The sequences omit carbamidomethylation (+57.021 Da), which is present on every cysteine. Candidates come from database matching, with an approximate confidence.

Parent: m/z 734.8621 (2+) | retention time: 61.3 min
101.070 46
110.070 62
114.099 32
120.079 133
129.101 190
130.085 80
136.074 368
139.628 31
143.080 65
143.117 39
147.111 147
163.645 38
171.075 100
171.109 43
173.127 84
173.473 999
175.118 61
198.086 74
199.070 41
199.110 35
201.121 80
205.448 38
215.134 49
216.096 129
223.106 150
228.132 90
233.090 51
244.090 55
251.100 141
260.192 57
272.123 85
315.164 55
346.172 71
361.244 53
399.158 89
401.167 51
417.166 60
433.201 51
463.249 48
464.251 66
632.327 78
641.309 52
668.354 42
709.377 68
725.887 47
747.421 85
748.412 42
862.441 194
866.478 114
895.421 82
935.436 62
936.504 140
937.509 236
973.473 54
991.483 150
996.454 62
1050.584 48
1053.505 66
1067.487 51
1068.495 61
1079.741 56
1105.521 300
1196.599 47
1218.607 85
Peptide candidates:
1. YSLNEDGSELTIK (0.99)
Chemical formula: C63H101N15O25
Theoretical neutral mass: 1467.7093 Da
Precursor error: +0.2 ppm
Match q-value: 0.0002
Precursor neutral mass: 1467.710 Da
Interpreted peaks: 129.101 y1-H2O, 130.085 y1-NH3, 136.074 imm Y, 147.111 y1, 223.106 a2, 233.090 b2-H2O, 251.100 b2, 260.192 y2, 315.164 int(SLN), 346.172 b3-H2O, 361.244 y3, 747.421 y7, 862.441 y8, 973.473 y9-H2O, 991.483 y9, 1105.521 y10, 1218.607 y11

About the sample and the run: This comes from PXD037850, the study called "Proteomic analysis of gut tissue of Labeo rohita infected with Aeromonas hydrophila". The origin of the sample is Labeo rohita. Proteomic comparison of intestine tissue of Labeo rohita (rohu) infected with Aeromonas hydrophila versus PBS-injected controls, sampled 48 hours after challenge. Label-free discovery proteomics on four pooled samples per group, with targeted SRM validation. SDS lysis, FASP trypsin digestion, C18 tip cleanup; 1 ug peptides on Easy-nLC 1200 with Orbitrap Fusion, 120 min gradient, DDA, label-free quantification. Sample details: material: intestine tissue; treatment: vehicle (PBS injection); time: 48 hours post infection. Digestion of the proteins employed trypsin. The fragmentation method was HCD, and the measurements were made on Orbitrap Fusion.